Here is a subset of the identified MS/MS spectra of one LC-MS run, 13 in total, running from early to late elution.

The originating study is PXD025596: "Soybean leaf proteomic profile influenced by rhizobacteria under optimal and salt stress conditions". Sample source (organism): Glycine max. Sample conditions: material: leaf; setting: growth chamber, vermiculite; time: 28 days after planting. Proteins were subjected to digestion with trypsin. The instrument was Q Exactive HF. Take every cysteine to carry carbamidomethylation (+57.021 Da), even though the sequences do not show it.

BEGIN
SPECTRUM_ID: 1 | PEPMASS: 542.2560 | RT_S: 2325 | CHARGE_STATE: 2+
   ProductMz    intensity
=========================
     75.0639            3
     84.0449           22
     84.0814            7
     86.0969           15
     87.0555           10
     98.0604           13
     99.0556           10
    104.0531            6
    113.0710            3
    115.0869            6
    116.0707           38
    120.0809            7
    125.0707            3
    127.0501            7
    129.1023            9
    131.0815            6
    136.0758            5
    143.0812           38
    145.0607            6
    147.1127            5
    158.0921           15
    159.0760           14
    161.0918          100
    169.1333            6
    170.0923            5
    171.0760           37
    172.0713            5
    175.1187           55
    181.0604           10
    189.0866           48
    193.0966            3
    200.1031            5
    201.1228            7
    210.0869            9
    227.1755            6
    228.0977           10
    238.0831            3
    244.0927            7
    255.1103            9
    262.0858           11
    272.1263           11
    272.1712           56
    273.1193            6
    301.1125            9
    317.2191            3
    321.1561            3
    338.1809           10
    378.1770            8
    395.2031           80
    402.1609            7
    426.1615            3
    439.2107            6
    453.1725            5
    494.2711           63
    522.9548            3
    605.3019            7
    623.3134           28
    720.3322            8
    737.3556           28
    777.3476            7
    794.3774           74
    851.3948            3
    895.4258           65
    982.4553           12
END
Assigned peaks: 175.1187 [y1 +R], 338.1809 [y2 +Y], 395.2031 [y3 +G], 494.2711 [y4 +V], 623.3134 [y5 +E], 737.3556 [y6 +N], 794.3774 [y7 +G], 895.4258 [y8 +T], 982.4553 [y9 +S], 189.0866 [b2 +TS], 158.0921 [y1-NH3], 321.1561 [y2-NH3], 378.1770 [y3-NH3], 605.3019 [y5-H2O], 720.3322 [y6-NH3], 777.3476 [y7-NH3], 439.2107 [y8-H2O++], 171.0760 [b2-H2O], 272.1263 [b3-H2O], 161.0918 [a2], 131.0815 [internal-TG-CO], 159.0760 [internal-TG], 172.0713 [internal-GN], 244.0927 [internal-NE], 255.1103 [internal-TGN-H2O], 273.1193 [internal-TGN], 301.1125 [internal-GNE], 402.1609 [internal-TGNE], 84.0449 [immonium E-H2O], 87.0555 [immonium N], 136.0758 [immonium Y]
Rank 1: TSTGNEVGYR
Assignment confidence: almost certain, 99%

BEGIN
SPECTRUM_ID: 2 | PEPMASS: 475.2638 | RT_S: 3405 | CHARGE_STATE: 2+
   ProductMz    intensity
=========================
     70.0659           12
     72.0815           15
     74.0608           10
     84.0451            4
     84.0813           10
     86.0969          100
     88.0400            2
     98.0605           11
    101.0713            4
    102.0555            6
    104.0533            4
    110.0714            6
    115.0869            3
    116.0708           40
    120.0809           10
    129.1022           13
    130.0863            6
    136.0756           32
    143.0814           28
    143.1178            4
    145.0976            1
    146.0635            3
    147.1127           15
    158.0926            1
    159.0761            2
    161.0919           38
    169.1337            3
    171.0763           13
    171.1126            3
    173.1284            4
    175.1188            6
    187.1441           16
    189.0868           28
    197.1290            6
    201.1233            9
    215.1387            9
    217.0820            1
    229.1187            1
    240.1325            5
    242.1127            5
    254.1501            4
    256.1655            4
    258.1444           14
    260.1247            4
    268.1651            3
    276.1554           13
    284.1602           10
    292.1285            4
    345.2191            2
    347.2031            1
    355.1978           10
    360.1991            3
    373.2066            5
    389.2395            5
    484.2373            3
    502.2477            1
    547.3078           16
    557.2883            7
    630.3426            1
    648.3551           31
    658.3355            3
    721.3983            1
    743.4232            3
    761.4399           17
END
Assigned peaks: 147.1127 [y1 +K], 276.1554 [y2 +E], 389.2395 [y3 +I], 547.3078 [y5 +AS], 648.3551 [y6 +T], 761.4399 [y7 +L], 189.0868 [b2 +ST], 129.1022 [y1-H2O], 130.0863 [y1-NH3], 258.1444 [y2-H2O], 630.3426 [y6-H2O], 743.4232 [y7-H2O], 171.0763 [b2-H2O], 284.1602 [b3-H2O], 161.0919 [a2], 159.0761 [internal-AS], 173.1284 [internal-SI-CO], 187.1441 [internal-TL-CO], 197.1290 [internal-TL-H2O], 201.1233 [internal-SI], 215.1387 [internal-TL], 242.1127 [internal-TAS-H2O], 260.1247 [internal-TAS], 373.2066 [internal-LTAS], 74.0608 [immonium T], 84.0451 [immonium E-H2O], 84.0813 [immonium K-NH3], 86.0969 [immonium L/I], 102.0555 [immonium E]
Rank 1: STLTASIEK
Assignment confidence: almost certain, 99%
Source protein: Thioredoxin domain-containing protein (LOC100818054, A0A0R0HFK6); Position in protein: 165-173

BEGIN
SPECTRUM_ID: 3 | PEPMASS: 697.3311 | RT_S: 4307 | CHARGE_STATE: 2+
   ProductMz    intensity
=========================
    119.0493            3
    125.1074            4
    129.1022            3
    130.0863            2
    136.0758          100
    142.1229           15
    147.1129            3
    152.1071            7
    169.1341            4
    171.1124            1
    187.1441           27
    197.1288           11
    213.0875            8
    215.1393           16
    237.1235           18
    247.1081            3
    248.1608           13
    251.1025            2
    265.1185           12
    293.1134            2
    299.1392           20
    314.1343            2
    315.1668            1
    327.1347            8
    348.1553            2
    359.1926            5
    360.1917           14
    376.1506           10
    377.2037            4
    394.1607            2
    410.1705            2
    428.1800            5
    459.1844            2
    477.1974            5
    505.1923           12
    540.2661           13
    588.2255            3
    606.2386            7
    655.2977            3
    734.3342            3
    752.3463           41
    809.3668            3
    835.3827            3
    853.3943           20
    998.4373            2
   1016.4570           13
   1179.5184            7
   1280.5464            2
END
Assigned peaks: 147.1129 [y1 +K], 248.1608 [y2 +T], 377.2037 [y3 +E], 540.2661 [y4 +Y], 655.2977 [y5 +D], 752.3463 [y6 +P], 853.3943 [y7 +T], 1016.4570 [y8 +Y], 1179.5184 [y9 +Y], 215.1393 [b2 +LT], 129.1022 [y1-H2O], 130.0863 [y1-NH3], 359.1926 [y3-H2O], 734.3342 [y6-H2O], 835.3827 [y7-H2O], 197.1288 [b2-H2O], 360.1917 [b3-H2O], 187.1441 [a2], 213.0875 [internal-PD], 237.1235 [internal-TY-CO], 247.1081 [internal-TY-H2O], 265.1185 [internal-TY], 293.1134 [internal-YE], 299.1392 [internal-YY-CO], 314.1343 [internal-TPD], 327.1347 [internal-YY], 376.1506 [internal-PDY], 394.1607 [internal-YET], 410.1705 [internal-TYY-H2O], 428.1800 [internal-TYY], 477.1974 [internal-YTPD], 505.1923 [internal-PDYE], 606.2386 [internal-PDYET], 136.0758 [immonium Y]
Rank 1: LTYYTPDYETK
Assignment confidence: almost certain, 99%

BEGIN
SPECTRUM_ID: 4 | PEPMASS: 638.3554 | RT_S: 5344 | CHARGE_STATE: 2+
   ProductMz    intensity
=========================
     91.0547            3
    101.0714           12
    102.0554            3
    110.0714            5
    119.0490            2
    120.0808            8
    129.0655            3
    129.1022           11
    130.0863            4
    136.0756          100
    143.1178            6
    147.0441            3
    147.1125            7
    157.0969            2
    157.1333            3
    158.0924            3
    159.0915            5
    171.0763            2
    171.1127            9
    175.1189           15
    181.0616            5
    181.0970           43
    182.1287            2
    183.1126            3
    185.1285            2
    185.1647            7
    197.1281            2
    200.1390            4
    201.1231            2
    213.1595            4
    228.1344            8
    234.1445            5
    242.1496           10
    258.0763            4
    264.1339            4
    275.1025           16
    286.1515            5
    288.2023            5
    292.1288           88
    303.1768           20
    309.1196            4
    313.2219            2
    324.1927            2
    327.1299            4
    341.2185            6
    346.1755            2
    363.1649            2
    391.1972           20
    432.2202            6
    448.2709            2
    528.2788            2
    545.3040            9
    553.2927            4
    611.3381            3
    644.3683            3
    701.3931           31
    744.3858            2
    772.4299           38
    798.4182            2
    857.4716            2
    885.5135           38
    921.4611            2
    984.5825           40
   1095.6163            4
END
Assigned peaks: 175.1189 [y1 +R], 303.1768 [y2 +Q], 432.2202 [y3 +E], 545.3040 [y4 +I], 644.3683 [y5 +V], 701.3931 [y6 +G], 772.4299 [y7 +A], 885.5135 [y8 +L], 984.5825 [y9 +V], 292.1288 [b2 +YQ], 391.1972 [b3 +V], 158.0924 [y1-NH3], 286.1515 [y2-NH3], 528.2788 [y4-NH3], 1095.6163 [y10-NH3], 275.1025 [b2-NH3], 264.1339 [a2], 129.0655 [internal-AG], 129.1022 [internal-GV-CO], 157.0969 [internal-GV], 157.1333 [internal-LA-CO], 185.1285 [internal-LA], 185.1647 [internal-VL-CO], 200.1390 [internal-QV-CO], 213.1595 [internal-VL], 228.1344 [internal-QV], 242.1496 [internal-LAG], 341.2185 [internal-QVL], 101.0714 [immonium Q], 102.0554 [immonium E], 136.0756 [immonium Y]
Rank 1: YQVLAGVIEQR
Assignment confidence: almost certain, 99%

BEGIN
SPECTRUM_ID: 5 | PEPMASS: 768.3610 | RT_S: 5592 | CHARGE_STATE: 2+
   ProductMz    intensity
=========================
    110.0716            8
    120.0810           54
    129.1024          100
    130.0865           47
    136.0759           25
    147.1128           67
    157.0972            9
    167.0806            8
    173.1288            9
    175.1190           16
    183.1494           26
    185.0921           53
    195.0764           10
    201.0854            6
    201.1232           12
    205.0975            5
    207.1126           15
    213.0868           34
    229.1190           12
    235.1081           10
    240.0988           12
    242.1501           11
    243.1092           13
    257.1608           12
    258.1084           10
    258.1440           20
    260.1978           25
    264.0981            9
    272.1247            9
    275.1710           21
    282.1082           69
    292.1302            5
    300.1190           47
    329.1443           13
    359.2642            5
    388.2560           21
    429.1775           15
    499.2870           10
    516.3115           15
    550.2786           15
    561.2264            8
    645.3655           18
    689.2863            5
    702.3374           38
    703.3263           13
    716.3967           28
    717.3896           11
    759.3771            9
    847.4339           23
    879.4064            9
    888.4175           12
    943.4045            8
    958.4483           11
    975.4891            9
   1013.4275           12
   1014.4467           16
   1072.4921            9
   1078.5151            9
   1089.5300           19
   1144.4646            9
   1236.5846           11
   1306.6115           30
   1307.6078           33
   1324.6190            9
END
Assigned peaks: 147.1128 [y1 +K], 275.1710 [y2 +Q], 388.2560 [y3 +L], 516.3115 [y4 +Q], 645.3655 [y5 +E], 716.3967 [y6 +A], 847.4339 [y7 +M], 975.4891 [y8 +Q], 1089.5300 [y9 +N], 1236.5846 [y10 +F], 213.0868 [b2 +DP], 300.1190 [b3 +S], 561.2264 [b5 +FN], 689.2863 [b6 +Q], 129.1024 [y1-H2O], 130.0865 [y1-NH3], 257.1608 [y2-H2O], 258.1440 [y2-NH3], 499.2870 [y4-NH3], 958.4483 [y8-NH3], 1072.4921 [y9-NH3], 1306.6115 [y11-NH3], 702.3374 [y12-NH3++], 195.0764 [b2-H2O], 282.1082 [b3-H2O], 429.1775 [b4-H2O], 185.0921 [a2], 272.1247 [a3], 201.0854 [internal-AE], 207.1126 [internal-SF-CO], 235.1081 [internal-SF], 240.0988 [internal-EQ-H2O], 242.1501 [internal-QL], 243.1092 [internal-NQ], 258.1084 [internal-EQ], 329.1443 [internal-AEQ], 120.0810 [immonium F], 1307.6078 [y11-NH3 isotope]
Rank 1: DPSFNQMAEQLQK
Assignment confidence: almost certain, 99%

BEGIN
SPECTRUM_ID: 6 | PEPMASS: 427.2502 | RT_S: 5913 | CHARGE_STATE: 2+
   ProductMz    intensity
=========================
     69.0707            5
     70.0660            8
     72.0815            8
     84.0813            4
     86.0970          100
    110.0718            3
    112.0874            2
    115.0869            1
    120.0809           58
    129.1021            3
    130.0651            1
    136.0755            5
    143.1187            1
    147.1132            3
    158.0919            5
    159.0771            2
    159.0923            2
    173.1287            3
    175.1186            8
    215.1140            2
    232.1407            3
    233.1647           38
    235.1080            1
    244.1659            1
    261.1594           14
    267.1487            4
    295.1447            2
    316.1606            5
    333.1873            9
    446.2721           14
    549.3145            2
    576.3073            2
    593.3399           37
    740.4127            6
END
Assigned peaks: 175.1186 [y1 +R], 232.1407 [y2 +G], 333.1873 [y3 +T], 446.2721 [y4 +L], 593.3399 [y5 +F], 740.4127 [y6 +F], 261.1594 [b2 +IF], 158.0919 [y1-NH3], 215.1140 [y2-NH3], 316.1606 [y3-NH3], 576.3073 [y5-NH3], 233.1647 [a2], 159.0771 [internal-TG], 267.1487 [internal-FF-CO], 295.1447 [internal-FF], 86.0970 [immonium L/I], 112.0874 [immonium R-NH3], 120.0809 [immonium F]
Rank 1: IFFLTGR
Assignment confidence: almost certain, 99%
Source protein: Acid phosphatase (LOC100776063, I1KJR7); Position in protein: 163-169

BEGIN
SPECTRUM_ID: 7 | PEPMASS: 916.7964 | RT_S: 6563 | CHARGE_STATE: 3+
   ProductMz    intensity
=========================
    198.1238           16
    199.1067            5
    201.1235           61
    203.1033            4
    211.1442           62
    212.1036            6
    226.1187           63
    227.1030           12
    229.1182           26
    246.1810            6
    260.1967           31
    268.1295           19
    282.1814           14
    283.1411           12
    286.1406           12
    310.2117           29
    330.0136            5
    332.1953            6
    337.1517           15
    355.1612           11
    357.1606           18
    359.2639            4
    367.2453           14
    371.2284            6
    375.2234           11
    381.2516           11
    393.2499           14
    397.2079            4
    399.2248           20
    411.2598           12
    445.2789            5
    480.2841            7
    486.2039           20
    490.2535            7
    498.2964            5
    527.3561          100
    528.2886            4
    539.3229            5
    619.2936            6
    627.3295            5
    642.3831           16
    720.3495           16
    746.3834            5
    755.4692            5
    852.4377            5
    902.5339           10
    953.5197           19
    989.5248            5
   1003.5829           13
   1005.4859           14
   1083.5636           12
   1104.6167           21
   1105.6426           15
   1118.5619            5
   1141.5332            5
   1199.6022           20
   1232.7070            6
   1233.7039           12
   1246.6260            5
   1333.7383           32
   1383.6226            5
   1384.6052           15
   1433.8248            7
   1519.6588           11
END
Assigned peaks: 260.1967 [y2 +LK], 375.2234 [y3 +D], 490.2535 [y4 +D], 619.2936 [y5 +E], 720.3495 [y6 +T], 1005.4859 [y9 +GEV], 1118.5619 [y10 +I], 1246.6260 [y11 +Q], 953.5197 [y17++], 1083.5636 [y19++ +ME], 229.1182 [b2 +DL], 201.1235 [a2], 268.1295 [internal-GEV-H2O], 286.1406 [internal-GEV], 337.1517 [internal-EPQ-H2O], 355.1612 [internal-EPQ], 357.1606 [internal-PQM], 367.2453 [internal-PLR], 399.2248 [internal-IGEV], 486.2039 [internal-EPQM]
Rank 1: DLEPQMEPLRPPVQIGEVTEDDLK
Assignment confidence: highly likely, 90%
Source protein: Cytochrome b5 heme-binding domain-containing protein (LOC100780914, I1L386); Position in protein: 55-78
Further peaks fit a co-eluting peptide: GQRPEFYFDDGAYPEQVDWIGQK, 3+, precursor 915.76. Ions: 332.1953 [y3], 445.2789 [y4], 746.3834 [y6], 1199.6022 [y10]

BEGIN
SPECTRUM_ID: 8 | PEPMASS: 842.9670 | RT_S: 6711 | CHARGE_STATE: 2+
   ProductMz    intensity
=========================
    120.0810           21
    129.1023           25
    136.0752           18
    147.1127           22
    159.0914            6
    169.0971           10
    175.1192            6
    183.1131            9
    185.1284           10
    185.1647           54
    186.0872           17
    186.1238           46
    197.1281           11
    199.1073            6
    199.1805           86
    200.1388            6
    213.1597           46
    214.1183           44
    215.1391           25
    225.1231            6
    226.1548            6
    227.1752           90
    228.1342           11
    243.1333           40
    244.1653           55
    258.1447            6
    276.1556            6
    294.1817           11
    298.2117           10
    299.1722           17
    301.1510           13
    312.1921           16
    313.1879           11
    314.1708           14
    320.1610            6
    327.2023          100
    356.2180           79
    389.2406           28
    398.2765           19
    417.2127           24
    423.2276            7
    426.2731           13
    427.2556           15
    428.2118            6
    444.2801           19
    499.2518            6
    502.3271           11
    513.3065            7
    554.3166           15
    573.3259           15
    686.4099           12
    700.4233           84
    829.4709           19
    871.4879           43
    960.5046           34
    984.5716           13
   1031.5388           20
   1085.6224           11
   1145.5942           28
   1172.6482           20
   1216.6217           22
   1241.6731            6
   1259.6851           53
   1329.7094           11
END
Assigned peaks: 147.1127 [y1 +K], 276.1556 [y2 +E], 389.2406 [y3 +L], 502.3271 [y4 +I], 700.4233 [y6 +PT], 829.4709 [y7 +E], 960.5046 [y8 +M], 1031.5388 [y9 +A], 1145.5942 [y10 +N], 1216.6217 [y11 +A], 1329.7094 [y12 +L], 227.1752 [b2 +LL], 356.2180 [b3 +E], 129.1023 [y1-H2O], 258.1447 [y2-H2O], 199.1805 [a2], 294.1817 [internal-PTI-H2O], 299.1722 [internal-LAN], 312.1921 [internal-PTI], 314.1708 [internal-ELA], 427.2556 [internal-LELA], 428.2118 [internal-ELAN], 554.3166 [internal-PTILE]
Rank 1: LLELANAMEPTILEK
Assignment confidence: almost certain, 99%
Further peaks fit a co-eluting peptide: IVNVSSTLGQLESLPK, 2+, precursor 842.98. Ions: 213.1597 [b2], 244.1653 [y2], 327.2023 [b3], 426.2731 [b4], 444.2801 [y4], 513.3065 [b5], 573.3259 [y5], 686.4099 [y6], 871.4879 [b9], 984.5716 [y9], 1085.6224 [y10], 1172.6482 [y11], 1241.6731 [b12], 1259.6851 [y12]

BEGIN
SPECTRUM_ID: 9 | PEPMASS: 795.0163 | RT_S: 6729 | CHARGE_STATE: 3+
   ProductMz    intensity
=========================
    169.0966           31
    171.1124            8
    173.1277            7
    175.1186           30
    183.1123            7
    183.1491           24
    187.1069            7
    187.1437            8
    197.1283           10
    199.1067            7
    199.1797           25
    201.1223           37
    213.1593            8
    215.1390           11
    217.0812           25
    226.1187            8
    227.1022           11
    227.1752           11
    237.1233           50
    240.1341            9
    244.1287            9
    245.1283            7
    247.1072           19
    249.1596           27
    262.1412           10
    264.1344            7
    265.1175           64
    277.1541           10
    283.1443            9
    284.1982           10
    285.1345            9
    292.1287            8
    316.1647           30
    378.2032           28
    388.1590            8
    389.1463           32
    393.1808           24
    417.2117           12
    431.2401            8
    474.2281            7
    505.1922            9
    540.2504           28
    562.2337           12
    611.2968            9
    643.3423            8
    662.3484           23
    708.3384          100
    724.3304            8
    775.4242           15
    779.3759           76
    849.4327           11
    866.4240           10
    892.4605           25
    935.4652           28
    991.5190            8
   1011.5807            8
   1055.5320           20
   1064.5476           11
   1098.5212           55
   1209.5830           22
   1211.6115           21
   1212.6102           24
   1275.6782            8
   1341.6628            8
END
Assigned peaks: 262.1412 [y2 +DK], 393.1808 [y3 +M], 540.2504 [y4 +F], 708.3384 [y6 +PA], 779.3759 [y7 +A], 892.4605 [y8 +I], 1055.5320 [y9 +Y], 292.1287 [b2 +QY], 244.1287 [y2-H2O], 388.1590 [b3-H2O], 389.1463 [b3-NH3], 264.1344 [a2], 240.1341 [internal-APA], 316.1647 [internal-PAF], 562.2337 [internal-PAFMD]
Rank 1: QYNLDNNM[Oxidation]DGFYIAPAFMDK
Assignment confidence: highly likely, 90%

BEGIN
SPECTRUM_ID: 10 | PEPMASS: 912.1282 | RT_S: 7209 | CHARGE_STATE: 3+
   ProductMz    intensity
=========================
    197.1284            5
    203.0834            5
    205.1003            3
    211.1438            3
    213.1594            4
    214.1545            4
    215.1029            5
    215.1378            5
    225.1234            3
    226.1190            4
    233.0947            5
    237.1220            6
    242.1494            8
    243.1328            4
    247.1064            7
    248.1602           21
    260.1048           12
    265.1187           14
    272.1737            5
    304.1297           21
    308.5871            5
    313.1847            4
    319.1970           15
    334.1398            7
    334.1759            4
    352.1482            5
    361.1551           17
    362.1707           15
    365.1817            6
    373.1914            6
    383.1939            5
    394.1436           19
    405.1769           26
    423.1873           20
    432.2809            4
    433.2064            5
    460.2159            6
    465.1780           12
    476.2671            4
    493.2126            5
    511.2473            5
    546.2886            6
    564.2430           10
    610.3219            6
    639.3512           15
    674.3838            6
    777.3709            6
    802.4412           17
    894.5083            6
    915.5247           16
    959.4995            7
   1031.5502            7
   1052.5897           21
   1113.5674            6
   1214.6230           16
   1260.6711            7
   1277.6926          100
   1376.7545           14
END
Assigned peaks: 248.1602 [y2 +TK], 319.1970 [y3 +A], 432.2809 [y4 +L], 674.3838 [y6 +NQ], 802.4412 [y7 +Q], 915.5247 [y8 +I], 1052.5897 [y9 +H], 1277.6926 [y11 +PQ], 639.3512 [y11++], 1376.7545 [y12 +V], 423.1873 [b4], 1260.6711 [y11-NH3], 304.1297 [b3-H2O], 405.1769 [b4-H2O], 197.1284 [internal-VP], 203.0834 [internal-AM], 205.1003 [internal-TM-CO], 214.1545 [internal-QL-CO], 215.1029 [internal-DV], 226.1190 [internal-PQ], 233.0947 [internal-TM], 237.1220 [internal-YT-CO], 242.1494 [internal-QL], 247.1064 [internal-YT-H2O], 260.1048 [internal-MQ], 265.1187 [internal-YT], 313.1847 [internal-QLA], 334.1398 [internal-SYT-H2O], 352.1482 [internal-SYT], 361.1551 [internal-TMQ], 362.1707 [internal-FDV], 373.1914 [internal-MQL], 394.1436 [internal-MFD], 465.1780 [internal-AMFD], 493.2126 [internal-MFDV]
Rank 1: ASYTMQLAMFDVVPQHIQNQLATK
Assignment confidence: highly likely, 90%

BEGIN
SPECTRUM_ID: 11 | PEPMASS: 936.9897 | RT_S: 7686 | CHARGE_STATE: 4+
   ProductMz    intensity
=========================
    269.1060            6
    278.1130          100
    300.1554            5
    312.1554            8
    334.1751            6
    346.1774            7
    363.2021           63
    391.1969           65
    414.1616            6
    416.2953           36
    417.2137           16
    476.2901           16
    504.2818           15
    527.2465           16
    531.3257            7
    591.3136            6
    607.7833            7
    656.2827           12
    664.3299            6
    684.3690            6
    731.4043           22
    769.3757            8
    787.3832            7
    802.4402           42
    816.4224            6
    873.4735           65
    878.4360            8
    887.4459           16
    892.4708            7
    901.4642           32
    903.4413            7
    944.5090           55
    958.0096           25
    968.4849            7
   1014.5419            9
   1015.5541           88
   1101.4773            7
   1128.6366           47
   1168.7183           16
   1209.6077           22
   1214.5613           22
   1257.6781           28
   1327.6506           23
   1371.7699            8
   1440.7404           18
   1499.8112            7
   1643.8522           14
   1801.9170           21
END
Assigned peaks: 416.2953 [y3 +LRK], 531.3257 [y4 +D], 731.4043 [y6 +AE], 802.4402 [y7 +A], 873.4735 [y8 +A], 944.5090 [y9 +A], 1015.5541 [y10 +A], 1128.6366 [y11 +I], 1257.6781 [y12 +E], 1499.8112 [y14 +EL], 1643.8522 [y16 +GS], 1801.9170 [y18 +GT], 901.4642 [y18++], 958.0096 [y19++ +I], 1014.5419 [y20++ +L], 278.1130 [b3 +GGY], 391.1969 [b4 +I], 504.2818 [b5 +I], 591.3136 [b6 +S], 892.4708 [y18-H2O++], 363.2021 [a4], 312.1554 [internal-PDV], 334.1751 [internal-GYI]
Rank 1: GGYIISDNSSGNKPDVILIGTGSELEIAAAAAEDLRK
Assignment confidence: almost certain, 99%
Source protein: transketolase (LOC100805786, A0A0R4J653); Position in protein: 614-650

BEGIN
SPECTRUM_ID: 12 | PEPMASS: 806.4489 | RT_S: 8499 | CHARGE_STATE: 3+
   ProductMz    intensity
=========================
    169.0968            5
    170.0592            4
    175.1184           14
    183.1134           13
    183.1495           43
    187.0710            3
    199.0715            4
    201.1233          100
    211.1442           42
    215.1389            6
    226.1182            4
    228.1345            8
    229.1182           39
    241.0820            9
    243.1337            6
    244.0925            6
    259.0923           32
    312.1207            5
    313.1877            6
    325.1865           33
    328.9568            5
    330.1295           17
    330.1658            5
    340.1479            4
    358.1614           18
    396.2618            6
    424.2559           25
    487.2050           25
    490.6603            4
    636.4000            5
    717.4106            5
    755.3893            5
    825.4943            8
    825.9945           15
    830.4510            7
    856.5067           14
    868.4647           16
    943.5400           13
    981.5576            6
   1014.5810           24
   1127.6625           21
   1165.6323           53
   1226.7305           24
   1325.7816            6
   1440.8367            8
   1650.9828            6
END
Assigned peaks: 830.4510 [y7], 943.5400 [y8 +I], 1014.5810 [y9 +A], 1127.6625 [y10 +L], 1226.7305 [y11 +V], 825.4943 [y15++], 229.1182 [b2 +DI], 358.1614 [b3 +E], 487.2050 [b4 +E], 340.1479 [b3-H2O], 201.1233 [a2], 330.1658 [a3], 169.0968 [internal-AP], 183.1495 [internal-PL-CO], 211.1442 [internal-PL], 215.1389 [internal-IE-CO], 228.1345 [internal-IN], 241.0820 [internal-EE-H2O], 243.1337 [internal-IE], 259.0923 [internal-EE], 312.1207 [internal-EEA-H2O], 313.1877 [internal-NVV], 325.1865 [internal-PIN], 330.1295 [internal-EEA], 424.2559 [internal-PINV], 825.9945 [y15++ isotope]
Rank 1: DIEEAPLPINVVLAINHSVFVK
Assignment confidence: highly likely, 90%

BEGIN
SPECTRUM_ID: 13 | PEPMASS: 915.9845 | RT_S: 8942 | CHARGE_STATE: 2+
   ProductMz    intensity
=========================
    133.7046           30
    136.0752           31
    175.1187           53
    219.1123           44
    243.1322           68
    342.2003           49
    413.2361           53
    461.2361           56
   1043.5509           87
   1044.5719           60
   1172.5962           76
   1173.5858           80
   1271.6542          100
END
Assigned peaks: 175.1187 [y1 +R], 1043.5509 [y10], 1172.5962 [y11 +E], 1271.6542 [y12 +V], 219.1123 [b2 +FA], 461.2361 [b4 +LE], 243.1322 [internal-LE], 342.2003 [internal-LEV], 413.2361 [internal-ALEV]
Rank 1: FALEVVEAVVNEIGADR
Assignment confidence: highly likely, 90%